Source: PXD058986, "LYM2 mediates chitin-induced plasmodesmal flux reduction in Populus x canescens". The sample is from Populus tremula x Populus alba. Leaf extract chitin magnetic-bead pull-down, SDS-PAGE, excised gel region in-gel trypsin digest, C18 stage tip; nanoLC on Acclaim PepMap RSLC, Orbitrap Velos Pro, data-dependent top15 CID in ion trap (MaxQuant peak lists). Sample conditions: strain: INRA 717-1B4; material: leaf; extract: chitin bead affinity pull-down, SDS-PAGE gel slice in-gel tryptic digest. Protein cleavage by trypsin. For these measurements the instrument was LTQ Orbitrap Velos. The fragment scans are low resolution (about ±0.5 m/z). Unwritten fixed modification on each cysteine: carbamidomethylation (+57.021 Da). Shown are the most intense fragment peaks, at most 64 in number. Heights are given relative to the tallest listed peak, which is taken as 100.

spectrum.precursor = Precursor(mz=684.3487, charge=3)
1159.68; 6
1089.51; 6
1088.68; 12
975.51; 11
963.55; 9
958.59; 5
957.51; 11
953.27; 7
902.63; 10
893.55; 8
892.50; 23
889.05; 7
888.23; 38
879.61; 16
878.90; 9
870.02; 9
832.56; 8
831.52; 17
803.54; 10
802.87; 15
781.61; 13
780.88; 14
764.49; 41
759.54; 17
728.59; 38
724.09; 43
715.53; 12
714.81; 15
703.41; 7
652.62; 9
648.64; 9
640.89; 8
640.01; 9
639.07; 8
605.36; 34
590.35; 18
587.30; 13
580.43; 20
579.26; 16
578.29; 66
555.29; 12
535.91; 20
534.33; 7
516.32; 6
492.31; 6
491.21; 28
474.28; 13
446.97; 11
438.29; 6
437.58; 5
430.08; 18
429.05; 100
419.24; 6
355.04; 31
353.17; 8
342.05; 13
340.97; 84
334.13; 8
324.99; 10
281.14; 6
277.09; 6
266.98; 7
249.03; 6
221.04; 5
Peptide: LYGLSAPEGSLAQSVSSEQK
Assignment confidence: 99%
Modifications: none
Chemical formula: C88H143N23O33
Precursor mass error: +1.2 ppm
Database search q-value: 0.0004
Observed mass: 2050.024 Da
Peaks accounted for: {"491.21": "y4", "578.29": "y5", "764.49": "y7", "892.50": "y8", "446.97": "y8++", "963.55": "y9", "724.09": "y14++", "759.54": "y15++", "802.87": "y16++", "888.23": "y18++", "277.09": "b2", "334.13": "b3", "534.33": "b5", "605.36": "b6", "831.52": "b8", "975.51": "b10", "1088.68": "b11", "1159.68": "b12", "580.43": "b12++", "780.88": "b16++", "953.27": "b19++", "474.28": "y4-NH3", "516.32": "b5-H2O", "587.30": "b6-H2O", "957.51": "b10-H2O", "535.91": "b11-H2O++", "728.59": "b15-H2O++", "419.24": "a4", "492.31": "y4 iso1", "579.26": "y5 iso1", "832.56": "b8 iso1", "893.55": "y8 iso1", "958.59": "b10-H2O iso1", "1089.51": "b11 iso1"}